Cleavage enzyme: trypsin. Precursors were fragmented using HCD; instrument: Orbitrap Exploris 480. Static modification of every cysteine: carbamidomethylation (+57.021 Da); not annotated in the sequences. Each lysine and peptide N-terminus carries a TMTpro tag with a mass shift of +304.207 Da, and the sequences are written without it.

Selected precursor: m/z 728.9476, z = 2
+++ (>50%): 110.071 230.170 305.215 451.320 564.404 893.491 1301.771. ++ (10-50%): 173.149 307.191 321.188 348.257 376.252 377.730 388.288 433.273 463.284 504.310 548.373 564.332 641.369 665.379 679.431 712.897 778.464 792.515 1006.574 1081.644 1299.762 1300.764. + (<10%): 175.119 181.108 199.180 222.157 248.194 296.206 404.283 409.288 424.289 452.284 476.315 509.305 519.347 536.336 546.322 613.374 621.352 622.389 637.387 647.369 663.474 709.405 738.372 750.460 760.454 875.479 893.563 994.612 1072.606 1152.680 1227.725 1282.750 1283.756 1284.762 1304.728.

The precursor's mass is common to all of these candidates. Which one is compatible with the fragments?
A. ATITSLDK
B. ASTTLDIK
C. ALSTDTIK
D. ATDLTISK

B, that is, ASTTLDIK. Matched b and y ion counts: 6 for A, 14 for B, 6 for C and 4 for D.

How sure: 0.99
Fragment annotation:
451.320	y1
564.404	y2
679.431	y3
792.515	y4
893.563	y5
994.612	y6
1081.644	y7
376.252	b1
463.284	b2
564.332	b3
665.379	b4
778.464	b5
893.491	b6
1006.574	b7
546.322	b3-H2O
647.369	b4-H2O
760.454	b5-H2O
875.479	b6-H2O
348.257	a1
536.336	a3
637.387	a4
305.215	tag ion